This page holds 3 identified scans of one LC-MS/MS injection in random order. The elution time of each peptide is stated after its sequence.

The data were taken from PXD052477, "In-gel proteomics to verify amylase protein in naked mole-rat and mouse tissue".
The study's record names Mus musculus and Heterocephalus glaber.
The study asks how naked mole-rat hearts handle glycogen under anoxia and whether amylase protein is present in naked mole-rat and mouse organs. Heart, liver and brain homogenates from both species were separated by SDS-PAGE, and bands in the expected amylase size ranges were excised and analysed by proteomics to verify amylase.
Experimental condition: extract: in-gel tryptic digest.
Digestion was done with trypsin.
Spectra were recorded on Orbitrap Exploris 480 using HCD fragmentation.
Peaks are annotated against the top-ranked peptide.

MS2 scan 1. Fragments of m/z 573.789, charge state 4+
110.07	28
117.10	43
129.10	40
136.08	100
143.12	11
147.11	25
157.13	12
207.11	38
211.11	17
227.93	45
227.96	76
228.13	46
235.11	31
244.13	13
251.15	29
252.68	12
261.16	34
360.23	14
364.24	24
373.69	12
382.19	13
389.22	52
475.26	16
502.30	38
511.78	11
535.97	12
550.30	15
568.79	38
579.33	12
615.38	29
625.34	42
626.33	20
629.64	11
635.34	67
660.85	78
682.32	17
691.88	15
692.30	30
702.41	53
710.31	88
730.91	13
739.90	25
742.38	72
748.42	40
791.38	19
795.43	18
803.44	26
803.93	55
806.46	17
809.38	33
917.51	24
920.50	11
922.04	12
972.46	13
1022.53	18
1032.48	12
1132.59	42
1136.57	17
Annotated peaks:
136.08  Y immonium
710.31  b7+
660.85  y11++
742.38  y12++
228.13  internal-LN
625.34  y10++
129.10  y1-H2O+
568.79  y9++
207.11  internal-YA-CO
261.16  y2+
809.38  b8+
235.11  internal-YA
692.30  b7-H2O+
251.15  b2+
110.07  H immonium
147.11  y1+
791.38  b8-H2O+
1022.53  y8+
806.46  y6+
682.32  a7+
1136.57  y9+
550.30  y4+
360.23  y3+
244.13  y2-NH3+
Likeliest peptide: LHTEGDGVYALNSEKQW[+3.9949]VNK [90%]
RT: 33.9 min

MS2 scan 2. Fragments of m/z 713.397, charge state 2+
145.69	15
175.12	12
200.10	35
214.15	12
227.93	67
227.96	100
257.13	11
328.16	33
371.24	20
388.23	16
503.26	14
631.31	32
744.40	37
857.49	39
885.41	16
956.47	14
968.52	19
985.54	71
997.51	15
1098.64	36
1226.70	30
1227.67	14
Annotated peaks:
985.54  y8+
857.49  y7+
744.40  y6+
1098.64  y9+
200.10  b2+
328.16  b3+
631.31  y5+
1226.70  y10+
968.52  y8-NH3+
388.23  y3+
503.26  y4+
175.12  y1+
Likeliest peptide: AQQIQLLQN[+0.9840]NVR [95%]
RT: 38.6 min

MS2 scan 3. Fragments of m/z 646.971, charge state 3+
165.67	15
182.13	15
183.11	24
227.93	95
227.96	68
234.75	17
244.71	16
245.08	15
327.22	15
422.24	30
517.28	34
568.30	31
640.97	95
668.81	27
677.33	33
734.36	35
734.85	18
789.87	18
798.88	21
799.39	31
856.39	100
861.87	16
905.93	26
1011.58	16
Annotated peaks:
856.39  y14++
640.97  parent-H2O+++
734.36  y12++
517.28  y5+
677.33  y11++
799.39  y13++ isotope
568.30  y10++
422.24  y8++
668.81  y11-NH3++
905.93  y15++
798.88  y13++
789.87  y13-H2O++
245.08  internal-DE
Likeliest peptide: QVDENW[+31.9898]YEGRIPGTSR [90%]
RT: 34.2 min